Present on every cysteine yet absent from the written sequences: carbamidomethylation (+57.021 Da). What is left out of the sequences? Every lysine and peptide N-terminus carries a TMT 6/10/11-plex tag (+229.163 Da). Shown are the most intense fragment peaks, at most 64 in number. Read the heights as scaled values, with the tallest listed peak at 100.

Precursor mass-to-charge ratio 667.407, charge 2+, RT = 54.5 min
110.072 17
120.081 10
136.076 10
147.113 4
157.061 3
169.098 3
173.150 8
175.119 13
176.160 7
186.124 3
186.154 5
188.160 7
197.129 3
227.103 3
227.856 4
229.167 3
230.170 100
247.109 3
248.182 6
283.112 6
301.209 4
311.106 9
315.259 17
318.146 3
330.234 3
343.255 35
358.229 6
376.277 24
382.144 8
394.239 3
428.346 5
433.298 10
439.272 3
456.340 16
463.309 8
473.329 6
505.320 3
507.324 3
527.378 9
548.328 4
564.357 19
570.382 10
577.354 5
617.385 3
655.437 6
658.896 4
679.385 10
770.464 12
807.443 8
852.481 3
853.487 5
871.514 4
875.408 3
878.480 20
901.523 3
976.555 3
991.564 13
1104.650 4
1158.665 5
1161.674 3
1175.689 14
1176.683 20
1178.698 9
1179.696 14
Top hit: LIAQDTSK, probability 0.99
Modified residues: only the fixed ones
Molecular formula: C53[13C]8H106N12[15N]2O18
Theoretical neutral mass: 1332.8019 Da
Share of listed intensity explained: 52%
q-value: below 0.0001
Source protein: Mitochondrial thiamine pyrophosphate carrier (Tpc1, Q7K0L7)
Residues: 166-173
Protein's organism: Drosophila melanogaster
Observed mass: 1332.799 Da
Explained peaks: y1 (376.277) | y2 (463.309) | y3 (564.357) | y4 (679.385) | y5 (807.443) | y6 (878.480) | y7 (991.564) | b1 (343.255) | b2 (456.340) | b3 (527.378) | b4 (655.437) | b5 (770.464) | b6 (871.514) | a1 (315.259) | a2 (428.346) | precursor-NH3^2 (658.896) | intact tag (230.170)

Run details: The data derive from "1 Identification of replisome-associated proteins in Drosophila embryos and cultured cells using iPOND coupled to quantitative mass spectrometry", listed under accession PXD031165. Origin (species): Drosophila melanogaster. Sample details: extract: iPOND streptavidin pull-down of EdU-labelled nascent chromatin; multiplexed conditions: EdU pulse and thymidine chase replicates. Proteolysis: trypsin. Fragmentation was done with HCD.